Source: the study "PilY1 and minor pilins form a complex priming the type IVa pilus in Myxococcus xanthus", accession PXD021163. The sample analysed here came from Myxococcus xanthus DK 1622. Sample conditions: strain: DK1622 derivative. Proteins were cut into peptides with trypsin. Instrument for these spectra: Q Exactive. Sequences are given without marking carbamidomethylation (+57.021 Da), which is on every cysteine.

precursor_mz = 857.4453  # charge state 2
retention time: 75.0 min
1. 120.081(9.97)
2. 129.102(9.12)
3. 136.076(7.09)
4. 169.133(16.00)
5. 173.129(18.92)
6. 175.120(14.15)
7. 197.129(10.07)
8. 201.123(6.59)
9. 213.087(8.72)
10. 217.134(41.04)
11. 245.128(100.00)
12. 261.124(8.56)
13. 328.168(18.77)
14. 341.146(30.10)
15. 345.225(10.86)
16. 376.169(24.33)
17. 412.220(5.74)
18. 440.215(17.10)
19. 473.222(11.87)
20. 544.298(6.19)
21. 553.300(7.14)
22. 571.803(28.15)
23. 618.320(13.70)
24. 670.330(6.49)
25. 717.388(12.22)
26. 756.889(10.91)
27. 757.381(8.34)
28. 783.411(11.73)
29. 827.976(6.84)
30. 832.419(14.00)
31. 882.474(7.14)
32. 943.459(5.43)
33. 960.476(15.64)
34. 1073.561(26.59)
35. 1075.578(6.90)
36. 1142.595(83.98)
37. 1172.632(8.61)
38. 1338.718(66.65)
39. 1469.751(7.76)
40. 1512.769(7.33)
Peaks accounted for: y1 +R = 175.120 | y5 = 670.330 | y6 +I = 783.411 | y7 +V = 882.474 | y9 +PY = 1142.595 | y9²⁺ = 571.803 | y11 +PV = 1338.718 | y12 +M = 1469.751 | b2 +PF = 245.128 | b3 +M = 376.169 | b4 +P = 473.222 | a2 = 217.134 | internal PV-CO = 169.133 | internal PV = 197.129 | internal PY = 261.124 | internal MPV = 328.168 | imm F = 120.081 | imm Y = 136.076
Leading candidate: PFMPVPYVIEQTHR - 99%
Molecular formula: C80H120N20O20S | Mass error: +3.0 ppm | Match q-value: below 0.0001 | Order taken from the database: P1-F2, P6-Y7, E10-H13